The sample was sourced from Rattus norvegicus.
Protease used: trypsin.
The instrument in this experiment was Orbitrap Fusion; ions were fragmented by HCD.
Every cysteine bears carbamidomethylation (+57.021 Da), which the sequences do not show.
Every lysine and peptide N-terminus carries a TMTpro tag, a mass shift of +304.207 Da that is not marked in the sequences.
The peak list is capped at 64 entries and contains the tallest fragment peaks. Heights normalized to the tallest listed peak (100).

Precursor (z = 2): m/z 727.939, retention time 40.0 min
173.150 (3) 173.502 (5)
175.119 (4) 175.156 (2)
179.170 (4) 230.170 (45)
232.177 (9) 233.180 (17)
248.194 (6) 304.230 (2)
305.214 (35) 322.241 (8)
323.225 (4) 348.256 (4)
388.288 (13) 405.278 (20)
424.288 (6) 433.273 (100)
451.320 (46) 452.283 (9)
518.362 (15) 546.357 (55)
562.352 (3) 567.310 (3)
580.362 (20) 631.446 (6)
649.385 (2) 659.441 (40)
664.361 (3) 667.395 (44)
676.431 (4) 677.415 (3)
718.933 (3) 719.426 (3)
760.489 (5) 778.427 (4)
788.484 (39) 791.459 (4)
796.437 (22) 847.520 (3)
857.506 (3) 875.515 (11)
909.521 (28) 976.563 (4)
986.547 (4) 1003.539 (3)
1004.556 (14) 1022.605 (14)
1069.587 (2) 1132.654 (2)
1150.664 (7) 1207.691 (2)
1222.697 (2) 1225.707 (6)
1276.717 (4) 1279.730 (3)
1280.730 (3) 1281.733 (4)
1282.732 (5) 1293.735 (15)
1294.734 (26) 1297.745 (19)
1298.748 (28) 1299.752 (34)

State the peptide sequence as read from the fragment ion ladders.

Precursor at m/z 727.939 and 2+, hence neutral mass 1453.863 Da.

The y ions, taken from the C-terminus, build up from water plus a proton (19.018):
y1 451.320: +432.302 = K(+304.21)
y2 580.362: +129.042 = E
y3 667.395: +87.033 = S
y4 796.437: +129.042 = E
y5 909.521: +113.084 = L/I
y6 1022.605: +113.084 = L/I
Interval from the last y ion to the full peptide (MH+): 432.27 = Q with the terminal +304.21

b fragments, read from the N-terminus, starting with one proton (1.007):
b1 433.273: +432.266 = Q with the terminal +304.21
b2 546.357: +113.084 = L/I
b3 659.441: +113.084 = L/I
b4 788.484: +129.043 = E
b5 875.515: +87.031 = S
b6 1004.556: +129.041 = E
What is left from the last b ion to MH+ less water: 432.30 = K(+304.21)

The sequence assigned to this spectrum is QILESEK, and its computed mass is 1453.864 Da. Caveat: nothing in these steps tells L from I.

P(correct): 0.99
Fragment matches:
whole tag: 305.214
a1: 405.278
b1: 433.273
y1: 451.320
a2: 518.362
b2: 546.357
y2-H2O: 562.352
y2: 580.362
a3: 631.446
y3-H2O: 649.385
b3: 659.441
y3: 667.395
prec-H2O^2: 718.933
prec-NH3^2: 719.426
a4: 760.489
y4-H2O: 778.427
b4: 788.484
y4: 796.437
a5: 847.520
b5-H2O: 857.506
b5: 875.515
y5: 909.521
a6: 976.563
b6-H2O: 986.547
b6: 1004.556
y6: 1022.605